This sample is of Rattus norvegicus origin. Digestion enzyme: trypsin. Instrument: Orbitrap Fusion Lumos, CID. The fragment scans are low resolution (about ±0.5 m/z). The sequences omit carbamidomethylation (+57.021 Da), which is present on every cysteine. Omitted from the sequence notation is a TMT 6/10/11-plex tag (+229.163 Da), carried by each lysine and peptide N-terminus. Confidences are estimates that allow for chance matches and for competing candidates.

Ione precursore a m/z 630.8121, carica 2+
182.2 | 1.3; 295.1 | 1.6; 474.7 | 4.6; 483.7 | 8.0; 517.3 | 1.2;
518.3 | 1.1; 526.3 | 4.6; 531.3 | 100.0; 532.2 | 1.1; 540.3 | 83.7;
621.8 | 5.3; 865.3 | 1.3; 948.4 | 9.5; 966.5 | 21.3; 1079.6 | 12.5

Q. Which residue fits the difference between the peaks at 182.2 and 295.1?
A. The gap is 112.9, which matches leucine or isoleucine (L/I), residue mass 113.1.

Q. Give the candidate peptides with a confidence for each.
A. YLDEDTIY - confident

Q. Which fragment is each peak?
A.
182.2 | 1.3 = y1; 295.1 | 1.6 = y2; 474.7 | 4.6 = n/a; 483.7 | 8.0 = n/a; 517.3 | 1.2 = n/a;
518.3 | 1.1 = n/a; 526.3 | 4.6 = n/a; 531.3 | 100.0 = n/a; 532.2 | 1.1 = n/a; 540.3 | 83.7 = n/a;
621.8 | 5.3 = p-H2O++; 865.3 | 1.3 = b5; 948.4 | 9.5 = b6-H2O; 966.5 | 21.3 = b6; 1079.6 | 12.5 = b7

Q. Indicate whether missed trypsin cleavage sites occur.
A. No, none.

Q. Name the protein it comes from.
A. S-adenosylmethionine synthase isoform type-1 (Mat1a, P13444), residues 236 to 243; it is shared, with other genes numbering 3.

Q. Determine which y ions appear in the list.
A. y1 and y2.